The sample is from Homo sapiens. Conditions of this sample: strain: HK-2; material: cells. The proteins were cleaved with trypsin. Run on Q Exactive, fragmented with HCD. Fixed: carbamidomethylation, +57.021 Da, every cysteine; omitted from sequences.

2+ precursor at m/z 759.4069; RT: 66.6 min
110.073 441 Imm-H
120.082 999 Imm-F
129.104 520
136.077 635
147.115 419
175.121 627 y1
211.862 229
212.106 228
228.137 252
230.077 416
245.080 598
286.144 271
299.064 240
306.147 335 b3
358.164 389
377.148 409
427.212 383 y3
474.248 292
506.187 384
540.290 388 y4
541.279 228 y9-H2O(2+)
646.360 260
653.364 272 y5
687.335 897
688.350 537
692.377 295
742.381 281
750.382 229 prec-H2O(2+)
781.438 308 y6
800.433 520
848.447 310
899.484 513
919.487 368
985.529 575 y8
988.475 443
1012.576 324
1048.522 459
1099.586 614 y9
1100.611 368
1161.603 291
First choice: FGTLNGFQILHDR, probability 0.99
Mods: none | Chemical formula: C69H104N20O19 | Calculated mass: 1516.7787 Da | Precursor error: +13.6 ppm | Intensity explained: 33% | Backbone bonds with an ion: 8 of 12 | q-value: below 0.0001 | Measured neutral mass: 1516.799 Da | Residues the ladder does not order: F1-T3, G6-F7, H11-D12